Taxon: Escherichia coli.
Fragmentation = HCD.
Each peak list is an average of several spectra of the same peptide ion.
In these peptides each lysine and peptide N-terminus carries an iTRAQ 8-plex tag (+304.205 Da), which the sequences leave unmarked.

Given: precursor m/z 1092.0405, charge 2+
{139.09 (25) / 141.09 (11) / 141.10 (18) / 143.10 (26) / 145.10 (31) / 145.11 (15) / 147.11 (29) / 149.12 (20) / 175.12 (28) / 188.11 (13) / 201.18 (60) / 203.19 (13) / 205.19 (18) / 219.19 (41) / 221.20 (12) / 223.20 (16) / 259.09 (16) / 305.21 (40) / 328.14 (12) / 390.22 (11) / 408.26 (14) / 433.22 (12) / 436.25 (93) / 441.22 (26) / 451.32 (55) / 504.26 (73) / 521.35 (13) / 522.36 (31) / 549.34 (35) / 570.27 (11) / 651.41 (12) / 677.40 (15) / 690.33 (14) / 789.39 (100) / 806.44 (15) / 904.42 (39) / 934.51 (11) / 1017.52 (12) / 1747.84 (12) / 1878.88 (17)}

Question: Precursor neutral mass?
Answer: From (m/z − 1.00728) × 2 we get 2182.066 Da.

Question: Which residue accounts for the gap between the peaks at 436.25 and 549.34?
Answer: The spacing comes out at 113.09. That corresponds to leucine or isoleucine (L/I), residue mass 113.08.

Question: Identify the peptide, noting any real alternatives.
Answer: MIQEQTMLN[+0.9840]VADNSGAR (high)

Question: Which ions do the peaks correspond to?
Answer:
- y1, 175.12
- whole tag, 305.21
- y4, 390.22
- a1, 408.26
- b1, 436.25
- y5, 504.26
- a2, 521.35
- b2, 549.34
- b3, 677.40
- y7, 690.33
- y8, 789.39
- b4, 806.44
- y9, 904.42
- b5, 934.51
- y10, 1017.52
- y16, 1747.84